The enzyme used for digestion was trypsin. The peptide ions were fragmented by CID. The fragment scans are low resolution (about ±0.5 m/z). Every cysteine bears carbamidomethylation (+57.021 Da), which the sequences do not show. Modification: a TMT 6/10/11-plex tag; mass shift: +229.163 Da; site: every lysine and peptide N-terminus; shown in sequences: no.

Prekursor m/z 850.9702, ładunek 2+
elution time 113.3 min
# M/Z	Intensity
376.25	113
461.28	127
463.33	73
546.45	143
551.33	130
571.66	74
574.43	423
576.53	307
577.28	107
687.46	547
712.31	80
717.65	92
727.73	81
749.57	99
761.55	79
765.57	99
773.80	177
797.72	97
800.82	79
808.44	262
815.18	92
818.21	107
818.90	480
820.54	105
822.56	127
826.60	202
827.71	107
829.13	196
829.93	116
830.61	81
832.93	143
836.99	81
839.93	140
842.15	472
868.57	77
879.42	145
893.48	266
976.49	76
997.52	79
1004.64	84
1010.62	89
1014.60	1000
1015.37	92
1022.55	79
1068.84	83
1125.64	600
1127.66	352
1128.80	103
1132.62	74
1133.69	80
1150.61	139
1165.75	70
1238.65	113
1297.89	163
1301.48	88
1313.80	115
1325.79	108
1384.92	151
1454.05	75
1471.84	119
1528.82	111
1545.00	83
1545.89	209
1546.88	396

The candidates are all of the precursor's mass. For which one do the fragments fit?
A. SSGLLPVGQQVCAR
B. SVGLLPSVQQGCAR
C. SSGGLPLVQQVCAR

Candidate A, SSGLLPVGQQVCAR. Matched b and y ions by option: 10 for A, 4 for B and 5 for C.

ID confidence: 99%
Interpreted peaks: [(376.25, "a2"), (461.28, "b3"), (546.45, "a4"), (574.43, "b4"), (687.46, "b5"), (761.55, "y6"), (842.15, "prec-H2O++"), (997.52, "y9-NH3"), (1014.60, "y9"), (1068.84, "b9"), (1127.66, "y10"), (1128.80, "y10 13C"), (1297.89, "y12"), (1384.92, "y13")]